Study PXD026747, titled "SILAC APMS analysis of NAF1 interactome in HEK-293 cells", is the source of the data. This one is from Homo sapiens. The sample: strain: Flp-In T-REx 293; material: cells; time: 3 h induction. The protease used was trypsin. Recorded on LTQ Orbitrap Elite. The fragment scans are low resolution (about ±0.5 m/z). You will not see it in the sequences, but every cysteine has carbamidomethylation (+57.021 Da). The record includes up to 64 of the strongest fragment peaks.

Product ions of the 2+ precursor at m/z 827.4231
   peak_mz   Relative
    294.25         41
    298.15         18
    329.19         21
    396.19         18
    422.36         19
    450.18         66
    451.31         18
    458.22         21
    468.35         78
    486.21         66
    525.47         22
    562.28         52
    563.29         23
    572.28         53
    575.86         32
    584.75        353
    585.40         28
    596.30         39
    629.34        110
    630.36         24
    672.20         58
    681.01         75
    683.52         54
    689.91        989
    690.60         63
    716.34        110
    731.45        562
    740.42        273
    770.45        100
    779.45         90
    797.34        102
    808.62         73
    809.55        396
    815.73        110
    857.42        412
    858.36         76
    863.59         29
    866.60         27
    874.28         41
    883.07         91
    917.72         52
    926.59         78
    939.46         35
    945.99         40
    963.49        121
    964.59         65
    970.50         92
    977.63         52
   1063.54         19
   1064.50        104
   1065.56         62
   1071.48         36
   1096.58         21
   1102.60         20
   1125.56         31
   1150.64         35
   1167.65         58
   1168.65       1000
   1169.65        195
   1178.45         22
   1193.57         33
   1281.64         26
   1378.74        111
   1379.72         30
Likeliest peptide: SSTPLPTISSSAENTR(+6.02)
How sure: 99%
Calculated mass: 1652.8313 Da
Error: +0.2 ppm
Matched intensity: 66%
Cleavages seen: 10 of 15
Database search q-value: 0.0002
Protein match: Lamina-associated polypeptide 2, isoform alpha (TMPO, P42166)
Protein positions: 158-173
Species: Homo sapiens
Precursor neutral mass: 1652.832 Da
Matched peaks:
ion	m/z
y11	1168.65
y13++	689.91
y14-H2O++	731.45
y8	857.42
y11++	584.75
y14++	740.42
y11 isotope	1169.65
y13	1378.74
b8	797.34
y7	770.45
y9	970.50
b8-H2O	779.45
b5-H2O	468.35
y8 isotope	858.36
b5	486.21
y5	596.30
y10	1071.48
y11-H2O	1150.64
y13 isotope	1379.72
b9-H2O	866.60
y12	1281.64
a5	458.22
y3	396.19